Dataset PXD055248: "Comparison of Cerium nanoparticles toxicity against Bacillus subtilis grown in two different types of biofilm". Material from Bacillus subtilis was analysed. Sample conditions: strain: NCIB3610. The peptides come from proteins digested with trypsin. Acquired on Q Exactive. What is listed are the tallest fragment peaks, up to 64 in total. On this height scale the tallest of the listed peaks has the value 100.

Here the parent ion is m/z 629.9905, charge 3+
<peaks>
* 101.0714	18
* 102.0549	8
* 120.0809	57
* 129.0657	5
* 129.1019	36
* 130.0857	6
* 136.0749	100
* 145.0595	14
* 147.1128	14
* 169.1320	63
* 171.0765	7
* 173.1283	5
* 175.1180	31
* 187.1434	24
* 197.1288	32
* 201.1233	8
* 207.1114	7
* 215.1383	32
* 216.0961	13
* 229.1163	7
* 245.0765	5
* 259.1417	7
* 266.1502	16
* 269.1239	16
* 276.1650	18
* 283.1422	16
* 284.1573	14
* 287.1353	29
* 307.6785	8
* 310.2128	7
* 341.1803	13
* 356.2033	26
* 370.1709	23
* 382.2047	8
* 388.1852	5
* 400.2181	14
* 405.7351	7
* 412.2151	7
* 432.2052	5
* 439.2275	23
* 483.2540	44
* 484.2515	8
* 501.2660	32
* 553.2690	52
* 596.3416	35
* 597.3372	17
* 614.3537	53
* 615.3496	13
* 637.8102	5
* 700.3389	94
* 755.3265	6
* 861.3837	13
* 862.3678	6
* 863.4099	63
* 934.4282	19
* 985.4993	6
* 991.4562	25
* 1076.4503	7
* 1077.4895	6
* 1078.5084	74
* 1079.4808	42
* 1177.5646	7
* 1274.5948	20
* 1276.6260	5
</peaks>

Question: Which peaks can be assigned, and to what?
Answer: imm(Q) (101.0714), imm(F) (120.0809), int. GA (129.0657), imm(Y) (136.0749), int. SG (145.0595), y1 (175.1180), a2 (187.1434), b2-H2O (197.1288), b2 (215.1383), int. SGA (216.0961), y2-NH3 (259.1417), int. PVS-H2O (266.1502), int. TGQ-H2O (269.1239), y2 (276.1650), int. PVS (284.1573), int. TGQ (287.1353), int. IPV (310.2128), int. PVSG (341.1803), b4-H2O (382.2047), b4 (400.2181), int. PVSGA (412.2151), y6^2 (432.2052), y3 (439.2275), b5-H2O (483.2540), b5 (501.2660), y4 (553.2690), b6-H2O (596.3416), b6 (614.3537), y11^2 (637.8102), y5 (700.3389), y6 (863.4099), y7 (934.4282), y8 (991.4562), y9 (1078.5084), y10 (1177.5646), y11 (1274.5948)

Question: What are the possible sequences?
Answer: ITGQTIPVSGAYFNYTR
Conf.: 0.99
Alternative assignments: none

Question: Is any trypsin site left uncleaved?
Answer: None were missed.

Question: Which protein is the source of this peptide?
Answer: Putative aldehyde dehydrogenase DhaS (dhaS, O34660), residues 138 to 154.

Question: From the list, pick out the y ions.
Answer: y1, y2, y3, y4, y5, y6, y7, y8, y9, y10 and y11.